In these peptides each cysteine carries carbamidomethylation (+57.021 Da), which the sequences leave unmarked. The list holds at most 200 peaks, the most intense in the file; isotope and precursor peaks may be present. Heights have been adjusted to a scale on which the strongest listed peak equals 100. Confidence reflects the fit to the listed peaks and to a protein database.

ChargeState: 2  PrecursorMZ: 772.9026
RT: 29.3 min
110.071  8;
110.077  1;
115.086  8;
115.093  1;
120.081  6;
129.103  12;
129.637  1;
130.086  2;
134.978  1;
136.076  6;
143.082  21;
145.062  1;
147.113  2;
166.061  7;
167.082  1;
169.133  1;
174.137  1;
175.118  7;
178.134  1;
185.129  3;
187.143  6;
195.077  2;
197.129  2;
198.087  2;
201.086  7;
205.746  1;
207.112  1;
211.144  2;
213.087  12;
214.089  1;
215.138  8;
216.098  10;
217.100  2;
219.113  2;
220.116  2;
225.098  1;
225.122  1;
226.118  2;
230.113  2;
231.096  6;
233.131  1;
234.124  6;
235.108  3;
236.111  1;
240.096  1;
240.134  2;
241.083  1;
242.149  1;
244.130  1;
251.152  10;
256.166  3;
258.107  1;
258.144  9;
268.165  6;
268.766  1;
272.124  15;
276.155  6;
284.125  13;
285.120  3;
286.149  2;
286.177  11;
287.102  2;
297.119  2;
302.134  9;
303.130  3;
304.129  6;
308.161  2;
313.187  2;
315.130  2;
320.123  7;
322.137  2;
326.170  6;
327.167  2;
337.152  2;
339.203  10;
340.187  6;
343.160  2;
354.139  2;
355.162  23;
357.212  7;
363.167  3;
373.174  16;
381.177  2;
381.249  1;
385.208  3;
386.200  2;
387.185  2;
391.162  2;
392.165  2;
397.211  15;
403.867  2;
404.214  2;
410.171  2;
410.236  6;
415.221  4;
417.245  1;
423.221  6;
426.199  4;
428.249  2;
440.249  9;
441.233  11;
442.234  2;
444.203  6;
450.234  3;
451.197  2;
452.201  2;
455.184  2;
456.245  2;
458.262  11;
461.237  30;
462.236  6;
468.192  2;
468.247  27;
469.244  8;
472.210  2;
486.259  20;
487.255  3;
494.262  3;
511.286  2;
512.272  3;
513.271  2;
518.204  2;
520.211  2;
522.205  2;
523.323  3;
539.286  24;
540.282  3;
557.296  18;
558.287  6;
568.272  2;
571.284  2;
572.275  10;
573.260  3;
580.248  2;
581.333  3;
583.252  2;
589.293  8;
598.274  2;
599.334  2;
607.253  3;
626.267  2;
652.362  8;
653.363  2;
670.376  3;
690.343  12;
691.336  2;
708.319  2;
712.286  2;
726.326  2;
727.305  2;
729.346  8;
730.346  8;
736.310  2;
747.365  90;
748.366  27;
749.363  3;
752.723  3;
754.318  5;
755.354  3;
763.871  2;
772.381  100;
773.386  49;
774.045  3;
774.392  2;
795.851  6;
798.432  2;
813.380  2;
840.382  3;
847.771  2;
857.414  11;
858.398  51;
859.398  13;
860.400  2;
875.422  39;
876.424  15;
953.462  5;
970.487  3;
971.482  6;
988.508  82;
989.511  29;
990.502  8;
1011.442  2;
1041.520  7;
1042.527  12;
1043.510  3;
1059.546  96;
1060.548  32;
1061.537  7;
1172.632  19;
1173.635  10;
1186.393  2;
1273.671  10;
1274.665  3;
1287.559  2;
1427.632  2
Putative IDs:
#1 AAETLALQGTQGQEK	confident, 99%
Chemical formula: C64H109N19O25 | Monoisotopic mass: 1543.7842 Da | Mass error: +4.2 ppm | Matched intensity: 64% | Cleavages seen: 13 of 14 | Protein's organism: Homo sapiens
Ions assigned:
mz,ion
115.086,a2
129.103,y1-H2O
130.086,y1-NH3
143.082,b2
147.113,y1
185.129,internal-LA
187.143,internal-TL-CO
197.129,internal-TL-H2O
201.086,internal-AE
213.087,internal-ET-H2O
214.089,internal-ET-H2O isotope
215.138,internal-TL
230.113,internal-TQ
231.096,internal-ET
242.149,internal-LQ
244.130,a3
258.107,internal-QE
258.144,y2-H2O
268.165,internal-TLA-H2O
272.124,b3
276.155,y2
284.125,internal-AET-H2O
286.177,internal-TLA
297.119,internal-GQE-H2O
302.134,internal-AET
313.187,internal-ALQ
315.130,internal-GQE
355.162,b4-H2O
373.174,b4
386.200,y3-H2O
387.185,y3-NH3
404.214,y3
415.221,internal-AETL
444.203,y4-NH3
458.262,a5
461.237,y4
462.236,y4 isotope
468.247,b5-H2O
486.259,b5
539.286,b6-H2O
557.296,b6
571.284,y5-H2O
572.275,y5-NH3
589.293,y5
652.362,b7-H2O
653.363,b7-H2O isotope
670.376,b7
690.343,y6
729.346,y7-H2O
747.365,y7
748.366,y7 isotope
749.363,y7 2nd isotope
798.432,b8
857.414,y8-H2O
858.398,y8-NH3
859.398,y8-NH3 isotope
860.400,y8-NH3 2nd isotope
875.422,y8
876.424,y8 isotope
970.487,y9-H2O
971.482,y9-NH3
988.508,y9
989.511,y9 isotope
1041.520,y10-H2O
1042.527,y10-NH3
1059.546,y10
1060.548,y10 isotope
1172.632,y11
1173.635,y11 isotope
1273.671,y12
1274.665,y12 isotope

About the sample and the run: Source species: Homo sapiens. Fragmentation type: HCD.